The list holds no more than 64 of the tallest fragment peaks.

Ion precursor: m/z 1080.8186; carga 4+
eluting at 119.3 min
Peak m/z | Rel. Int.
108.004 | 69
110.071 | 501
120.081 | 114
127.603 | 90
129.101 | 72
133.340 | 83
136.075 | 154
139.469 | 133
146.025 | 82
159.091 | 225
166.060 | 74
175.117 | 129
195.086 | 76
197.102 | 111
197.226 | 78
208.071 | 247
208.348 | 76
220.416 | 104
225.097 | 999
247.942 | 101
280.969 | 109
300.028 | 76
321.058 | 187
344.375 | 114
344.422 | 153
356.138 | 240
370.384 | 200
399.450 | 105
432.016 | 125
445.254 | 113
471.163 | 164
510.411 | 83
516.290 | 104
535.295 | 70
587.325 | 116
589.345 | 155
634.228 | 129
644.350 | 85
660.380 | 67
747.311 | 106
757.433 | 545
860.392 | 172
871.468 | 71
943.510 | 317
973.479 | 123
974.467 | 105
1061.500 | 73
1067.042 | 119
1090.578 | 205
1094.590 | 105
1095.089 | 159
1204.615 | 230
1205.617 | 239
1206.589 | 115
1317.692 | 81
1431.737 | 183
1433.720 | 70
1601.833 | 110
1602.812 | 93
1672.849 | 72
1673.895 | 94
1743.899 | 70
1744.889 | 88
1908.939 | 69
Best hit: SHMDYLLLSYVLYHQGLVPPHIAAGINLNFWPAGPIFR
ID confidence: near certain
Other candidates: none in contention
Modifications: none
Theoretical neutral mass: 4319.2506 Da
Share of listed intensity explained: 65%
Backbone bonds with an ion: 19 of 37
Neutral mass: 4319.245 Da
Order not fixed by the main ion series: S1-H2, S9-V18, P19-I22, G25-I26, G34-F37
Identified fragments: 225.097 [b2]; 757.433 [y7]; 110.071 [Imm-H]; 943.510 [y8]; 356.138 [b3]; 1205.617 [y10 isotope]; 1204.615 [y10]; 159.091 [Imm-W]; 1090.578 [y9]; 1431.737 [y12]; 860.392 [b7]; 471.163 [b4]; 1095.089 [y20++ isotope]; 589.345 [y5]; 136.075 [Imm-Y]; 634.228 [b5]; 175.117 [y1]; 973.479 [b8]; 1067.042 [b18++]; 587.325 [internal PPHIAA]; 120.081 [Imm-F]; 445.254 [internal PPHI]; 197.102 [a2]; 1601.833 [y14]; 747.311 [b6]; 1094.590 [y20++]; 516.290 [internal PPHIA]; 1744.889 [y16 isotope]; 1317.692 [y11]; 1743.899 [y16]; 660.380 [y6]

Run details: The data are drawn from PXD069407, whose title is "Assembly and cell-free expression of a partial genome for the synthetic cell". The digestion used trypsin. For these measurements the instrument was Q Exactive.